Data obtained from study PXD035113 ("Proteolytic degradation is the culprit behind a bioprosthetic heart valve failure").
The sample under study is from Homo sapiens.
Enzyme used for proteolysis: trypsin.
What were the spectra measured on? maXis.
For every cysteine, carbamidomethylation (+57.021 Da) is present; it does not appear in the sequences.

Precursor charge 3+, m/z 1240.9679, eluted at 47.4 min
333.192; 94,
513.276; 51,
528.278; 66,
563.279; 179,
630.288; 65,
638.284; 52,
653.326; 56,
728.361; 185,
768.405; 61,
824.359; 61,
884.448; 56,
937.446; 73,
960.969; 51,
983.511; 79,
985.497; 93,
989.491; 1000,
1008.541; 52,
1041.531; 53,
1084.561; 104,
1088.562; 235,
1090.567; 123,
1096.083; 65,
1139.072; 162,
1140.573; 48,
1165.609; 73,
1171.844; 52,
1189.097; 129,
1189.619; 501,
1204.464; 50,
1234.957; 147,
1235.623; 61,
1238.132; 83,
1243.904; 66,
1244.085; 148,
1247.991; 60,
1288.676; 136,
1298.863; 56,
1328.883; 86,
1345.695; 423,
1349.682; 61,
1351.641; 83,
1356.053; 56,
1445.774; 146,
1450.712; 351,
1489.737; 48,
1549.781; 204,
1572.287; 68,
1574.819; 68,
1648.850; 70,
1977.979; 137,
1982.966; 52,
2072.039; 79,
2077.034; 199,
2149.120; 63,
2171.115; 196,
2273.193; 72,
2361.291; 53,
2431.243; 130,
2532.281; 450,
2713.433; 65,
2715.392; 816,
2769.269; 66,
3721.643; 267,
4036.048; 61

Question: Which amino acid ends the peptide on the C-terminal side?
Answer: Lysine, i.e. K.

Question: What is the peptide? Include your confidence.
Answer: {"YFPETWIWDLVVVNSAGVAEVGVTVPDTITEWK": "99%"}

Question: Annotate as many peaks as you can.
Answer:
333.192 → y2
528.278 → internal IWDL
563.279 → y4
638.284 → b5
824.359 → b6
937.446 → b7
989.491 → y8
1088.562 → y9
1189.619 → y10
1234.957 → precursor-H2O+++
1288.676 → y11
1345.695 → y12
1351.641 → b10
1450.712 → b11
1549.781 → b12
1648.850 → b13
1977.979 → b17
2077.034 → b18
2532.281 → b23
2715.392 → b25-NH3

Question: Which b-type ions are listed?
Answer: b5, b6, b7, b10, b11, b12, b13, b17, b18 and b23.

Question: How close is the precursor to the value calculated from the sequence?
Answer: The error is +1.5 ppm relative to the theoretical m/z of 1240.9660.

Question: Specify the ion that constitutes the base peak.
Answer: The ion observed at m/z 989.491 is y8. It represents the last 8 residues (PDTITEWK), charge 1+.

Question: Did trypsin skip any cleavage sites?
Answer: No, none.